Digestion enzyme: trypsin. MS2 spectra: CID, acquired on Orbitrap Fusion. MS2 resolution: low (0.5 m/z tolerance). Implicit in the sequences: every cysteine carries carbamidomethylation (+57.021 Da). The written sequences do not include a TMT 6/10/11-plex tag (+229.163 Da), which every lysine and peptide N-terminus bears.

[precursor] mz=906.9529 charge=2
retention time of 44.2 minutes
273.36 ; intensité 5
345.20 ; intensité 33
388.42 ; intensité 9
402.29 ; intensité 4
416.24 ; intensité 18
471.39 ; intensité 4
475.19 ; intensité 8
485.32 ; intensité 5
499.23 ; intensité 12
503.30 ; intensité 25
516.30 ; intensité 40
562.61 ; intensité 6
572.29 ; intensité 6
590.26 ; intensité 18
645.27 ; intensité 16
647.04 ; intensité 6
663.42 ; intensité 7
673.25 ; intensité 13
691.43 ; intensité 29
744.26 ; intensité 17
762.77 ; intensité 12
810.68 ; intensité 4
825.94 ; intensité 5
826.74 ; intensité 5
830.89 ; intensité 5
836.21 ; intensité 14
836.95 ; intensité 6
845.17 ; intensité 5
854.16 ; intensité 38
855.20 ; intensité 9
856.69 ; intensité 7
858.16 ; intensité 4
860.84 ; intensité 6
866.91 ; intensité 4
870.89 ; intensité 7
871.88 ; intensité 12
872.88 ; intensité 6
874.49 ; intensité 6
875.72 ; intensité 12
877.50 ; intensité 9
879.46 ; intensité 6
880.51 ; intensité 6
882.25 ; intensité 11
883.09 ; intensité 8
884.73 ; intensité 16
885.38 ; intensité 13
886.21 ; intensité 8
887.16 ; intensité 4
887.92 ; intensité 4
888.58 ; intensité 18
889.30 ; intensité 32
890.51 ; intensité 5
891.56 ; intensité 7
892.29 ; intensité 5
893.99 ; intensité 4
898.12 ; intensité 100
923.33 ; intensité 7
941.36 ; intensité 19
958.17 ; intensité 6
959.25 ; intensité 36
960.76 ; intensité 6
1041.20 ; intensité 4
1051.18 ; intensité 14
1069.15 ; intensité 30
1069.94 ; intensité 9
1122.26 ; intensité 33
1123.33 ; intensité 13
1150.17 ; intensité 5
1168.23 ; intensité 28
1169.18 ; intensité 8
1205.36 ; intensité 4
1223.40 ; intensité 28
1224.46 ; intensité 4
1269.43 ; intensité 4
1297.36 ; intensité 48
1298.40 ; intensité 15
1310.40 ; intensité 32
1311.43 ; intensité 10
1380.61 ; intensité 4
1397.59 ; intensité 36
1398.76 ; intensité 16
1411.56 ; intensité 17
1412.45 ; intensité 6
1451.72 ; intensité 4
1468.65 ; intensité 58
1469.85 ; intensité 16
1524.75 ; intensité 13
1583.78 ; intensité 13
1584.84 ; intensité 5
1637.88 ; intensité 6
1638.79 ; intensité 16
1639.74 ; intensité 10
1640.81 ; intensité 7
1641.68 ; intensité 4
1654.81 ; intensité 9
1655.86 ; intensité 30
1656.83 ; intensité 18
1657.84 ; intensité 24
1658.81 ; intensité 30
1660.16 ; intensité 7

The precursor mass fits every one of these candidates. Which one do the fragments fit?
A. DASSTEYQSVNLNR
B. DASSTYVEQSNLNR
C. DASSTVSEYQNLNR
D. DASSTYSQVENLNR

D.

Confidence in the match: 0.99
Peak annotations: {"b1": 345.20, "y3": 402.29, "b2": 416.24, "a3": 475.19, "b3-H2O": 485.32, "y4-NH3": 499.23, "b3": 503.30, "y4": 516.30, "b4-H2O": 572.29, "b4": 590.26, "y5": 645.27, "b5-H2O": 673.25, "b5": 691.43, "y6": 744.26, "b6-H2O": 836.21, "b6": 854.16, "b6 13C": 855.20, "precursor-H2O 2+": 898.12, "b7-H2O": 923.33, "b7": 941.36, "y8": 959.25, "b8": 1069.15, "y9": 1122.26, "y9 13C": 1123.33, "y10-H2O": 1205.36, "y10": 1223.40, "y10 13C": 1224.46, "b10": 1297.36, "b10 13C": 1298.40, "y11": 1310.40, "y11 13C": 1311.43, "y12-NH3": 1380.61, "y12": 1397.59, "y12 13C": 1398.76, "b11": 1411.56, "b11 13C": 1412.45, "y13-NH3": 1451.72, "y13": 1468.65, "b12": 1524.75, "b13": 1638.79, "b13 13C": 1639.74}